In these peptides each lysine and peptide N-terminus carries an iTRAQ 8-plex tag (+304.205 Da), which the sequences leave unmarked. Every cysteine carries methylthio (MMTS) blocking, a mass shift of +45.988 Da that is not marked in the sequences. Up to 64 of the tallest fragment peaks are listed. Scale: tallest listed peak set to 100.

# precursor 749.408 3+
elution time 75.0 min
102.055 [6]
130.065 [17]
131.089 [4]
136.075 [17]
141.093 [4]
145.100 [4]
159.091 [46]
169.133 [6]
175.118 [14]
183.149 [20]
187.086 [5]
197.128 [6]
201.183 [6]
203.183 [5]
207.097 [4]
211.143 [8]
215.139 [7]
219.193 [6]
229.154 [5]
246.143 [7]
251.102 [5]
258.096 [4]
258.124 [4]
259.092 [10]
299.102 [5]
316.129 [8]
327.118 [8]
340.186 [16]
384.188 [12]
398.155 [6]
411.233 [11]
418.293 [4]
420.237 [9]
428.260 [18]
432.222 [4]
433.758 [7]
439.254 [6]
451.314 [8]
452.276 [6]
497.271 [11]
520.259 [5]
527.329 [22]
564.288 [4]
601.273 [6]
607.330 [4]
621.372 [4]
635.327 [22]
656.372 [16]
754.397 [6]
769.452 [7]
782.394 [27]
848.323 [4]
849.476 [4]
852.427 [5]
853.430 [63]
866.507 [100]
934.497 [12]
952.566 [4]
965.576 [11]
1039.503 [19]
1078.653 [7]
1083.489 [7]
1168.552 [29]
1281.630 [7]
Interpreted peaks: y8 (866.507) | b6 (853.430) | imm W (159.091) | b8 (1168.552) | b5 (782.394) | y5 (527.329) | b4 (635.327) | internal PI-28 (183.149) | b7 (1039.503) | y4 (428.260) | internal PIE (340.186) | y6 (656.372) | y1 (175.118) | y9 (965.576) | y4-17 (411.233) | b1 (420.237) | internal PI (211.143) | internal WE (316.129) | b9 (1281.630) | y7 (769.452) | y8^2 (433.758) | y10 (1078.653) | internal EIVP (439.254) | internal VP-28 (169.133) | imm E (102.055) | internal VP (197.128) | a5 (754.397) | y8-17 (849.476) | a4 (607.330) | b3 (564.288) | internal AW (258.124)
Sequence: DSGAFAWEIVPIEVPVGR
ID confidence: 99%
Molecular formula: C97[13C]7H160N25[15N]O29; Calculated mass: 2245.2050 Da; Bonds covered: 14 of 17; Measured neutral mass: 2245.202 Da

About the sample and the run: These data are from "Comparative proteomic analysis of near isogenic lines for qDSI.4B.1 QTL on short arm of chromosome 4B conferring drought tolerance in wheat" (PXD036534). Source organism: Triticum aestivum. Experimental condition: strain: near-isogenic line pair qDSI.4B.1-8; material: flag leaf; time: 7 days after anthesis; fraction: 8. Digestion of the proteins employed trypsin. The data come from Q Exactive HF.